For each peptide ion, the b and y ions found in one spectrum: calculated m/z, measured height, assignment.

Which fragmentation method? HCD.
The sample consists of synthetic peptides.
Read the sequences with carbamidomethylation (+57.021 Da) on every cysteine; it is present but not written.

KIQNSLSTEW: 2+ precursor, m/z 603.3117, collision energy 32
[205.097,999] <y1>
[242.186,30] <b2>
[286.164,50] <b5^2+>
[334.140,60] <y2>
[342.706,20] <b6^2+>
[370.245,80] <b3>
[386.222,10] <b7^2+>
[435.187,30] <y3>
[484.288,40] <b4>
[522.219,20] <y4>
[571.320,160] <b5>
[684.404,280] <b6>
[771.436,150] <b7>
[872.484,170] <b8>
[1001.526,529] <b9>

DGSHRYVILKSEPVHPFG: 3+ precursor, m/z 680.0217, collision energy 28
[223.108,100] <y2>
[229.113,30] <y4^2+>
[320.160,869] <y3>
[358.659,60] <b6^2+>
[408.193,250] <b7^2+>
[457.219,60] <y4>
[464.735,330] <b8^2+>
[499.259,80] <y9^2+>
[521.277,170] <b9^2+>
[585.325,160] <b10^2+>
[628.841,90] <b11^2+>
[653.341,220] <y6>
[693.362,180] <b12^2+>
[782.383,100] <y7>
[791.423,180] <b14^2+>
[815.379,150] <b7>
[859.952,999] <b15^2+>
[869.415,360] <y8>
[928.464,260] <b8>
[997.510,140] <y9>
[1041.548,260] <b9>

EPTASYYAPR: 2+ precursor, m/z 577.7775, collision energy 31
[175.119,90] <y1>
[227.103,20] <b2>
[272.172,260] <y2>
[335.171,110] <y5^2+>
[343.209,320] <y3>
[506.272,529] <y4>
[513.256,70] <y9^2+>
[669.336,609] <y5>
[756.367,999] <y6>
[827.405,300] <y7>
[928.452,340] <y8>

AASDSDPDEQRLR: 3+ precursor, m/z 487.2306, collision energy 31
[143.081,120] <b2>
[175.119,30] <y1>
[230.114,10] <b3>
[286.685,40] <y4^2+>
[351.206,130] <y5^2+>
[457.246,999] <y7^2+>
[514.760,30] <y8^2+>
[558.276,250] <y9^2+>
[572.363,10] <y4>
[615.789,120] <y10^2+>
[659.305,529] <y11^2+>
[694.824,80] <y12^2+>
[701.405,10] <y5>
[913.485,10] <y7>

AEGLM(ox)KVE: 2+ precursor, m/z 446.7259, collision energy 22
[148.060,230] <y1>
[201.087,609] <b2>
[247.129,30] <y2>
[258.108,90] <b3>
[346.686,160] <y6^2+>
[371.193,40] <b4>
[373.199,50] <b7^2+>
[375.224,80] <y3>
[411.207,130] <y7^2+>
[518.228,20] <b5>
[522.259,230] <y4>
[635.343,60] <y5>
[646.323,50] <b6>
[692.365,999] <y6>
[745.391,210] <b7>
[821.407,30] <y7>

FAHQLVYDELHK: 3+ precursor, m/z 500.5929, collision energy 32
[147.113,130] <y1>
[219.113,50] <b2>
[242.619,80] <b4^2+>
[263.653,20] <y4^2+>
[284.172,649] <y2>
[299.161,100] <b5^2+>
[321.166,60] <y5^2+>
[348.695,20] <b6^2+>
[356.172,300] <b3>
[397.256,220] <y3>
[402.698,240] <y6^2+>
[452.232,30] <y7^2+>
[484.230,609] <b4>
[526.298,290] <y4>
[597.314,999] <b5>
[641.325,739] <y5>
[676.852,30] <y11^2+>
[696.383,310] <b6>
[804.389,779] <y6>
[859.446,10] <b7>
[903.457,80] <y7>
[974.473,20] <b8>
[1016.541,40] <y8>
[1103.516,10] <b9>
[1144.600,20] <y9>

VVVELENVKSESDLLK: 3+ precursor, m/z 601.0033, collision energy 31
[147.113,160] <y1>
[187.144,10] <y3^2+>
[199.144,490] <b2>
[260.197,110] <y2>
[298.213,30] <b3>
[373.281,80] <y3>
[566.814,80] <y10^2+>
[575.340,50] <y5>
[631.335,110] <y11^2+>
[687.877,340] <y12^2+>
[704.383,20] <y6>
[752.399,370] <y13^2+>
[783.425,10] <b7>
[791.415,210] <y7>
[801.933,999] <y14^2+>
[851.467,120] <y15^2+>
[919.509,200] <y8>
[1018.578,50] <y9>
[1132.621,90] <y10>
[1261.663,60] <y11>
[1374.747,30] <y12>

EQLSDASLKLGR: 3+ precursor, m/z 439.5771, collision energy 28
[232.140,40] <y2>
[237.163,10] <y4^2+>
[258.108,40] <b2>
[293.705,10] <y5^2+>
[337.221,60] <y6^2+>
[345.224,80] <y3>
[372.740,220] <y7^2+>
[430.253,230] <y8^2+>
[473.319,110] <y4>
[473.769,999] <y9^2+>
[530.311,549] <y10^2+>
[586.404,40] <y5>
[673.436,80] <y6>
[744.473,40] <y7>
[859.500,40] <y8>
[946.532,30] <y9>